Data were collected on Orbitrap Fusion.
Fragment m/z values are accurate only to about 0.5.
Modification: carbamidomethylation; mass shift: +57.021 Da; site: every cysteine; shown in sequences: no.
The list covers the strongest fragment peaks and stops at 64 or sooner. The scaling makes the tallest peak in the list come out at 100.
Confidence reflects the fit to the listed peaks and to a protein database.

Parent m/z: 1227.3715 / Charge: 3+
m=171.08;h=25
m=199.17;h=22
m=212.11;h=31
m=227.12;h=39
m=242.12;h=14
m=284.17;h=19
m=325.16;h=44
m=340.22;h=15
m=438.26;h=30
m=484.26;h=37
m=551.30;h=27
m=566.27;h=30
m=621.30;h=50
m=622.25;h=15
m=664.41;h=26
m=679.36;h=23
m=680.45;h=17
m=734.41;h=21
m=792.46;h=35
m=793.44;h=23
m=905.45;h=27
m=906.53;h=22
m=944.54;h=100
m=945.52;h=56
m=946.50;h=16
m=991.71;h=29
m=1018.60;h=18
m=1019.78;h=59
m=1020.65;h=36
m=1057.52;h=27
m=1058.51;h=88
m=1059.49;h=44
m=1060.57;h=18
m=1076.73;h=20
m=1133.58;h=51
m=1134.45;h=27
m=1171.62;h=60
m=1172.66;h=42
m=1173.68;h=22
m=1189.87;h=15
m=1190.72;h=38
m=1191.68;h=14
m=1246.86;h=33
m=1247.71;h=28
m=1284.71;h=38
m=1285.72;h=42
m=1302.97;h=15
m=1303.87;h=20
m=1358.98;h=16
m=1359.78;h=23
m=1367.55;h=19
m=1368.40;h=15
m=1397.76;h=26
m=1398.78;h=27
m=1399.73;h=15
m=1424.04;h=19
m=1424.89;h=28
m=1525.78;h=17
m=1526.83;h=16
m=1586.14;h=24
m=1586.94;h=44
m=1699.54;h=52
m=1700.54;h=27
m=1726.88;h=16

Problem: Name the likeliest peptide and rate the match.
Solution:
1. GLLPEPNILQLLNNLGPSASLQLLLNPLLHGSAGGK[Label:13C(6)15N(2)] 99%

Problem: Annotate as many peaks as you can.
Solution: y2 = 212.11, y4 = 340.22, y6 = 484.26, y7 = 621.30, y8 = 734.41, y10 = 944.54, y11 = 1058.51, y12 = 1171.62, y13 = 1284.71, y14 = 1397.76, y15 = 1525.78, y21^2+ = 1019.78, y25^2+ = 1246.86, y27^2+ = 1367.55, y28^2+ = 1424.04, y31^2+ = 1586.14, b2 = 171.08, b3 = 284.17, b10-H2O = 1057.52, b13-NH3 = 1398.78, b26-H2O^2+ = 1359.78, b23-H2O^2+ or y24^2+ = 1189.87, b25-H2O^2+ or y26^2+ = 1302.97, y7 isotope = 622.25, y10 isotope = 945.52, y11 isotope = 1059.49, y12 isotope = 1172.66, b13-NH3 isotope = 1399.73, y15 isotope = 1526.83

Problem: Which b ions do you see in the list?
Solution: b2 and b3.

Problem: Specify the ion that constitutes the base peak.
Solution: The annotation at m/z 944.54 is y10, which stands for the last 10 residues (PLLHGSAGGK), charge 1+.

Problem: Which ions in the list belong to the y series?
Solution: y2, y4, y6, y7, y8, y10, y11, y12, y13, y14, y15, y21, y25, y27, y28 and y31.